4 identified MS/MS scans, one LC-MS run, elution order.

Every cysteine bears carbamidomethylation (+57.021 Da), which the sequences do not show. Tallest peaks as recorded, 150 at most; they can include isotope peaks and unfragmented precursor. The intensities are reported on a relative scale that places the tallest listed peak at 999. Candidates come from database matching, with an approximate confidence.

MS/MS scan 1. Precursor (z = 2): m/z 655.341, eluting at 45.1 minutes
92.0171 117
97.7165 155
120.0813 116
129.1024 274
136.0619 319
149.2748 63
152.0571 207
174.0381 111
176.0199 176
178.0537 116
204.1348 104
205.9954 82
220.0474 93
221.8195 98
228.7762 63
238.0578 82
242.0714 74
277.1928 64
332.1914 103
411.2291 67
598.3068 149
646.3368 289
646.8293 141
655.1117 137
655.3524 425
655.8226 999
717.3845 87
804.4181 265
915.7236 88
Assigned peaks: 204.1348 is y2 +GK | 332.1914 is y3 +Q | 717.3845 is y7 | 804.4181 is y8 +S | 129.1024 is y1-H2O | 646.3368 is precursor-H2O++ | 646.8293 is precursor-NH3++ | 120.0813 is imm(F)
Call: ETFKSSAQVQGK (90%)
Elemental formula: C56H92N16O20; Share of listed intensity explained: 27%; Observed mass: 1308.667 Da; Stretches of unproven order: E1-K4, S6-V9, G11-K12

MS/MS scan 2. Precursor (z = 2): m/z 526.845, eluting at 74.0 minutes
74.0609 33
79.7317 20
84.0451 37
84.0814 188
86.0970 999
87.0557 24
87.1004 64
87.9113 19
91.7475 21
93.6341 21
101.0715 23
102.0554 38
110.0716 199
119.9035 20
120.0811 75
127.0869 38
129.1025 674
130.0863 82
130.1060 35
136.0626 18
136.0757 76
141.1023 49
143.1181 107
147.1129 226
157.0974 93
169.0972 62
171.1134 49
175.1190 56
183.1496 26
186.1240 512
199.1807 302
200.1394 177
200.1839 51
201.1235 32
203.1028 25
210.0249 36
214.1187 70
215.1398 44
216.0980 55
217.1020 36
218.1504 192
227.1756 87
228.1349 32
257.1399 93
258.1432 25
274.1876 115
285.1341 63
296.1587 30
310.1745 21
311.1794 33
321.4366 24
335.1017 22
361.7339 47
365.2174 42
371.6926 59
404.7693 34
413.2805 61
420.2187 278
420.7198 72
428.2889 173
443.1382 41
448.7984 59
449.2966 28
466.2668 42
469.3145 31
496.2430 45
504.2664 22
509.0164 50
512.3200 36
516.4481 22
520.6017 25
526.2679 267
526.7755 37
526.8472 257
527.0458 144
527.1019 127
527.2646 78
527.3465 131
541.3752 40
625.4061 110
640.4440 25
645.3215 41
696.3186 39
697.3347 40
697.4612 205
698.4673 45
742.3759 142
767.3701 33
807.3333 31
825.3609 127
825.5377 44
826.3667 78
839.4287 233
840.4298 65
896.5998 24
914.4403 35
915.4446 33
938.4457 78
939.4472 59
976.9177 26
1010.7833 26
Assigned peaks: 147.1129 is y1 +K | 218.1504 is y2 +A | 428.2889 is y4 +PI | 541.3752 is y5 +L | 640.4440 is y6 +V | 697.4612 is y7 +G | 413.2805 is y8++ +K | 896.5998 is y9 +A | 448.7984 is y9++ | 157.0974 is b2 +GV | 228.1349 is b3 +A | 512.3200 is b6 +KGV | 625.4061 is b7 +L | 361.7339 is b8++ +P | 130.0863 is y1-NH3 | 201.1235 is y2-NH3 | 404.7693 is y8-NH3++ | 129.1025 is a2 | 200.1394 is a3 | 526.8472 is precursor++ | 143.1181 is internal VA-CO | 171.1134 is internal VA | 186.1240 is internal KG | 84.0814 is imm(K-NH3) | 86.0970 is imm(L/I) | 87.1004 is imm(L/I) isotope | 130.1060 is a2 isotope | 449.2966 is y9++ isotope | 698.4673 is y7 isotope
Call: GVAKGVLPIAK (99%)
Elemental formula: C49H89N13O12; Share of listed intensity explained: 50%; Observed mass: 1051.675 Da; Stretches of unproven order: G1-V2
Likely co-fragmented peptide: ILEDDTFAK (2+), giving 227.1756 is b2 | 365.2174 is y3 | 466.2668 is y4 | 696.3186 is y6 | 825.3609 is y7 | 938.4457 is y8

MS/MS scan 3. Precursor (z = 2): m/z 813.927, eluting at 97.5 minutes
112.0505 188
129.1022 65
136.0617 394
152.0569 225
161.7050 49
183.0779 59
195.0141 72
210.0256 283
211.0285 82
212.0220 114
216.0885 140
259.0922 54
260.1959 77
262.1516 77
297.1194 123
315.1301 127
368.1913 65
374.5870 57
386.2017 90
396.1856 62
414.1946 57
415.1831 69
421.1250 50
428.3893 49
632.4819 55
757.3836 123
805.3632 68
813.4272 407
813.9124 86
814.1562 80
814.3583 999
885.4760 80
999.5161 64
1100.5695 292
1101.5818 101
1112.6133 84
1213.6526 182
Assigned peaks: 262.1516 is y2 +SR | 885.4760 is y8 | 999.5161 is y9 +N | 1100.5695 is y10 +T | 1213.6526 is y11 +I | 315.1301 is b3 +EAN | 414.1946 is b4 +V | 183.0779 is b2-H2O | 297.1194 is b3-H2O | 396.1856 is b4-H2O | 386.2017 is a4 | 1101.5818 is y10 isotope
Call: EANVITNAPILNDSR (90%)
Elemental formula: C68H115N21O25; Share of listed intensity explained: 25%; Observed mass: 1625.839 Da; Stretches of unproven order: E1-N3, A8-D13, S14-R15

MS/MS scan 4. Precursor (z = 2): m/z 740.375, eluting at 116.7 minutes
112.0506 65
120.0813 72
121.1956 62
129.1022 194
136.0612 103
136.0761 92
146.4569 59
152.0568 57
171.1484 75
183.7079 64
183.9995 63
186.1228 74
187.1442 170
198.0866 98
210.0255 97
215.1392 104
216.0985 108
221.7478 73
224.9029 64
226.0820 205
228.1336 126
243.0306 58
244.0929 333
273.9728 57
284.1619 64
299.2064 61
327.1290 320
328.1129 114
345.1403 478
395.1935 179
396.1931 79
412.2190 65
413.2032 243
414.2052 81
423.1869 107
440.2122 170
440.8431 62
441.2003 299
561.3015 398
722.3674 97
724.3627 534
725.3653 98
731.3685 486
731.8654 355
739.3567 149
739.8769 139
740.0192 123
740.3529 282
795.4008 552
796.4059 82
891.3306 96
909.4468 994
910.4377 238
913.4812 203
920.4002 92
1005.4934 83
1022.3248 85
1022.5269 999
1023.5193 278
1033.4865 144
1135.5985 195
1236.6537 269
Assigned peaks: 561.3015 is y5 | 724.3627 is y6 +Y | 795.4008 is y7 +A | 909.4468 is y8 +N | 1022.5269 is y9 +L | 1236.6537 is y11 +TI | 244.0929 is b2 +QD | 345.1403 is b3 +T | 1005.4934 is y9-NH3 | 226.0820 is b2-H2O | 327.1290 is b3-H2O | 328.1129 is b3-NH3 | 440.2122 is b4-H2O | 441.2003 is b4-NH3 | 216.0985 is a2 | 731.3685 is precursor-H2O++ | 187.1442 is internal TI-CO | 215.1392 is internal TI | 228.1336 is internal LN | 136.0761 is imm(Y) | 725.3653 is y6 isotope | 731.8654 is precursor-H2O++ isotope | 796.4059 is y7 isotope
Call: QDTILNAYGLTRD (99%)
Elemental formula: C63H102N18O23; Share of listed intensity explained: 63%; Observed mass: 1478.735 Da; Stretches of unproven order: Q1-D2, G9-D13

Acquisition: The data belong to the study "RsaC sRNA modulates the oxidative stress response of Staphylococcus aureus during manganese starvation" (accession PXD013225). Sample from Staphylococcus aureus. Sample details: material: cytoplasmic proteins; method: label-free nanoLC-MS/MS. The protease used was trypsin.